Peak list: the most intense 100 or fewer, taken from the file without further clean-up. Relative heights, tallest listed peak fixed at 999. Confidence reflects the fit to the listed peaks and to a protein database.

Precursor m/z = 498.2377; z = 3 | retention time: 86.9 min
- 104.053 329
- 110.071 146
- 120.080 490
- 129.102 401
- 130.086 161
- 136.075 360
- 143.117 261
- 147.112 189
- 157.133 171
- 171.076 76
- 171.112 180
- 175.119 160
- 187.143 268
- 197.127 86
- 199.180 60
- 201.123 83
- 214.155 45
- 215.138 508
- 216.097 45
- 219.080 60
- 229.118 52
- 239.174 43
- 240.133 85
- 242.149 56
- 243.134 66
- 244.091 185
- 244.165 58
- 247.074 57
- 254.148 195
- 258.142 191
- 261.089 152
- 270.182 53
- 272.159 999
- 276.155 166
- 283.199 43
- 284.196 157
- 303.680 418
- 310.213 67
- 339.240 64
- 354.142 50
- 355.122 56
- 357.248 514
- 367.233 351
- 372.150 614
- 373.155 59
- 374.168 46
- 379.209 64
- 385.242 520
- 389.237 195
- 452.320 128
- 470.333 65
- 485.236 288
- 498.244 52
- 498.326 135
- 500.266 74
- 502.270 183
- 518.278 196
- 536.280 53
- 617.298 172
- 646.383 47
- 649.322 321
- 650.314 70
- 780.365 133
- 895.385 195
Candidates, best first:
  NEQLIDMMELEK: 0.99
Calculated monoisotopic mass: 1491.6949 Da
Mass error: -2.4 ppm
Matched intensity: 33%
Bonds covered: 10 of 11
Peak assignments:
* 147.11 = y(1)
* 276.16 = y(2)
* 389.24 = y(3)
* 518.28 = y(4)
* 649.32 = y(5)
* 780.37 = y(6)
* 895.39 = y(7)
* 244.09 = b(2)
* 372.15 = b(3)
* 485.24 = b(4)
* 129.10 = y(1)-H2O
* 130.09 = y(1)-NH3
* 258.14 = y(2)-H2O
* 500.27 = y(4)-H2O
* 354.14 = b(3)-H2O
* 355.12 = b(3)-NH3
* 216.10 = a(2)
* 104.05 = M immonium
* 373.16 = b(3) isotope

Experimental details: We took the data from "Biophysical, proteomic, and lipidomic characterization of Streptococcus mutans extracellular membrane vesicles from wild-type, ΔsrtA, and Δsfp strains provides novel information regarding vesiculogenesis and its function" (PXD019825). Organism(s): Streptococcus mutans serotype C. The sample: material: cytoplasmic membrane; medium: Terleckyj defined medium; genotype: wild type. Protease: trypsin. The peptides were measured on Q Exactive HF.